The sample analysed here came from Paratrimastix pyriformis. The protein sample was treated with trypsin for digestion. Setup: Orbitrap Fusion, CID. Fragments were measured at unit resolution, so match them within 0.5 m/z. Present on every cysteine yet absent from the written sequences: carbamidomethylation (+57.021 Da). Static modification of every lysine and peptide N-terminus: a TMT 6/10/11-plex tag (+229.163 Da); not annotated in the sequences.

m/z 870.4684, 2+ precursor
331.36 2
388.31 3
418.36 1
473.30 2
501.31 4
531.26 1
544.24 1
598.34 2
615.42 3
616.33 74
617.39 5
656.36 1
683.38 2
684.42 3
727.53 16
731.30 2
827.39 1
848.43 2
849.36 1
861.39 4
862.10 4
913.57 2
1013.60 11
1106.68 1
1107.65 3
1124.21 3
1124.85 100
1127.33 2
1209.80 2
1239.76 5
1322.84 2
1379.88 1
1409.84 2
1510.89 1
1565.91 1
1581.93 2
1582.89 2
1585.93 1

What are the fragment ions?
418.36 (y_3 +GWR); 727.53 (y_6 +PVI); 1124.85 (y_10); 1239.76 (y_11 +D); 1409.84 (y_13 +GI); 331.36 (b_1 +T); 388.31 (b_2 +G); 501.31 (b_3 +I); 616.33 (b_4 +D); 1013.60 (b_8); 1209.80 (b_10 +PV); 1322.84 (b_11 +I); 1379.88 (b_12 +G); 1565.91 (b_13 +W); 1106.68 (y_10-H2O); 1107.65 (y_10-NH3); 473.30 (a_3); 617.39 (b_4 iso1)

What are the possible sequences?
1) TGIDPNGEPVIGWR - 99%

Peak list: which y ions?
y3, y6, y10, y11 and y13.

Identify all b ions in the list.
b1, b2, b3, b4, b8, b10, b11, b12 and b13.